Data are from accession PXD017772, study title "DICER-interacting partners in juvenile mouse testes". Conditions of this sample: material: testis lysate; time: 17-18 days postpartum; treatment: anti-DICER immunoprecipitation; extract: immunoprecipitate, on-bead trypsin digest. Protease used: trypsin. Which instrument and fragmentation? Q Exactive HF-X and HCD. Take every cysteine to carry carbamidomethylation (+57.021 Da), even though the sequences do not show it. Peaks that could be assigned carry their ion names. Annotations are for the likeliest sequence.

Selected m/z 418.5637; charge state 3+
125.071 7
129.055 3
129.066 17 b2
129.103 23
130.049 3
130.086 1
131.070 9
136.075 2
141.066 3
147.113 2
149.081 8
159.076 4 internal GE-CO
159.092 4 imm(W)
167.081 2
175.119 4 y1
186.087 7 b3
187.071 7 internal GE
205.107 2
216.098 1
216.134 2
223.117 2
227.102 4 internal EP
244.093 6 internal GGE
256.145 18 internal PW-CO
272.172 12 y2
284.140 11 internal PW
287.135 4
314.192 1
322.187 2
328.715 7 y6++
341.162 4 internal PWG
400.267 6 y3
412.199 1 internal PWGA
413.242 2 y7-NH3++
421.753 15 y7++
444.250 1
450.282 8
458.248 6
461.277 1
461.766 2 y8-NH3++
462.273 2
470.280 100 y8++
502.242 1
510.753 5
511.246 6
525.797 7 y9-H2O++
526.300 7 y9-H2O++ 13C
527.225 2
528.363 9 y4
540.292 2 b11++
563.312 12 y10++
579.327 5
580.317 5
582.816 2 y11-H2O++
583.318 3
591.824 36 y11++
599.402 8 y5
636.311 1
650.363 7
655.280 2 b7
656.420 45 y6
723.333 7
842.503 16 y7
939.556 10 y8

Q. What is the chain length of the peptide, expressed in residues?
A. 12 residues long.

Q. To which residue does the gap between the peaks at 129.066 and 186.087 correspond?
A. Subtraction gives 57.021, which matches the residue mass of glycine (G) (57.021).

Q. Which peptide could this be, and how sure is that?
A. AGGEPWGAKKPR, 99%

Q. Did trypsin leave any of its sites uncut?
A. 1 left uncut: after K9.